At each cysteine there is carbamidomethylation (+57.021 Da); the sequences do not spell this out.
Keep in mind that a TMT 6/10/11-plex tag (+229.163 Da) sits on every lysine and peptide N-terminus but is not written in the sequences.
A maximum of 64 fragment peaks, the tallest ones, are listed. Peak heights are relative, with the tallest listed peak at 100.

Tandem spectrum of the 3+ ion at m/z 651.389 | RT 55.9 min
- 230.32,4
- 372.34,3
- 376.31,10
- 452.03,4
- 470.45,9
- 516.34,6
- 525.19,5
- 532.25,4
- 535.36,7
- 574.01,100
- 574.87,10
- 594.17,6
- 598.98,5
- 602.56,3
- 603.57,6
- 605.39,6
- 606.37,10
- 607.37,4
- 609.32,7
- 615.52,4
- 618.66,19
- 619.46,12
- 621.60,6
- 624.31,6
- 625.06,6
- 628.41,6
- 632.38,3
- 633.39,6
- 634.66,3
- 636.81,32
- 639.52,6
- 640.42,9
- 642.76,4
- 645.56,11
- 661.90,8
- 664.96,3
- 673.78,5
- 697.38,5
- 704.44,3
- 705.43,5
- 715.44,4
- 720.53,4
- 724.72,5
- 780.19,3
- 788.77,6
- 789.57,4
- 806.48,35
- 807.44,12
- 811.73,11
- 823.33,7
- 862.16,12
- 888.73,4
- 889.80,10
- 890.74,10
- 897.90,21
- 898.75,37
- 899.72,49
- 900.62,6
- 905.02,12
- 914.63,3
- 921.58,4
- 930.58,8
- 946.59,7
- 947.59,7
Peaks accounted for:
| m/z | ion |
|---|---|
| 376.31 | y1+ |
| 516.34 | b5++ |
| 574.01 | b6++ |
| 606.37 | y3+ |
| 607.37 | y3+ isotope |
| 645.56 | prec-H2O+++ |
| 704.44 | y8++ |
| 705.43 | y4+ |
| 806.48 | y5+ |
| 807.44 | y5+ isotope |
| 811.73 | y10++ |
| 921.58 | y6+ |
Match: TTLKEDTVTEK, 0.99
Mods: only the fixed ones | Elemental formula: C77[13C]12H153N16[15N]3O28 | Protein match: Ubiquitin-conjugating enzyme E2 variant 3 (UEVLD, Q8IX04) | Protein positions: 444-454 | Organism: Homo sapiens

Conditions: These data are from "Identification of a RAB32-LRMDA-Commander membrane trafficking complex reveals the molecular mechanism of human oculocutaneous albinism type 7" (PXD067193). Taxonomy: Homo sapiens. GFP-trap pulldowns from stably transduced cells; on-bead reduction, alkylation, trypsin digestion; TMT 10plex/TMTpro16 labelling, pooling, high-pH RP fractionation; nano-LC Orbitrap Fusion SPS-MS3 data-dependent acquisition; Proteome Discoverer quantification. Conditions of this sample: material: GFP-trap pulldown from cultured cells; treatment: GFP-trap pull-down; method: TMT 10plex, high-pH fractionated, SPS-MS3, Proteome Discoverer result file. Proteins were digested with trypsin. MS2 fragmentation method: CID. Fragment masses are of low resolution, good to about 0.5 m/z.